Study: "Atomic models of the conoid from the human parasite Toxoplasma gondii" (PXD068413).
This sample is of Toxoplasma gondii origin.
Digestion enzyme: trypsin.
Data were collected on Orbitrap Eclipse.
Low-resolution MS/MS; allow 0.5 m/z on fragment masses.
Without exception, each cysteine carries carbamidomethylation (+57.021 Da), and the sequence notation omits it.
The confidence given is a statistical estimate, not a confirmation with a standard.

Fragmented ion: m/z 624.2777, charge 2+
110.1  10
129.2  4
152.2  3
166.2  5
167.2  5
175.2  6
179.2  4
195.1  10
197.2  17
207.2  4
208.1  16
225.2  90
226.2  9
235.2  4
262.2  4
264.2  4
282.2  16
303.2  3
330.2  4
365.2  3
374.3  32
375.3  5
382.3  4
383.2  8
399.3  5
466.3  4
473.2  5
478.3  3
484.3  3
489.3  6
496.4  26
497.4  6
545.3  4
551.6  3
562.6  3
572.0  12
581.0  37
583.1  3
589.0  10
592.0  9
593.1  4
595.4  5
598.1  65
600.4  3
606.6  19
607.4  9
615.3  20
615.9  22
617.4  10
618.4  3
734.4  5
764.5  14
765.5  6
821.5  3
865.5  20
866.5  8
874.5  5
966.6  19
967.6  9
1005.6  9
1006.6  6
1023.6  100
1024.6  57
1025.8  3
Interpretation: QSNCYVPHDK
Reliability: probable, 85%
Competing matches: QNSCYVPHDK, outside chance, 5%
The peaks leave doubt about the order of one residue pair.
PTMs: only the fixed ones; Theoretical neutral mass: 1246.5401 Da; Backbone bonds with an ion: 5 of 9; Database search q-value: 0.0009; Protein: Enhancer of rudimentary homolog (TGME49_280750, A0A125YUB7); Position in protein: 75-84; Species: Toxoplasma gondii; Neutral mass: 1246.541 Da
Identified fragments, assuming the first: 496.4 is y4, 615.3 is p-H2O²⁺, 110.1 is imm. H, 497.4 is y4 isotope, 595.4 is y5, 473.2 is b4-NH3, 734.4 is b6-H2O, 399.3 is y3, 129.2 is y1-H2O, 262.2 is y2, 330.2 is b3, 382.3 is y3-NH3, 478.3 is y4-H2O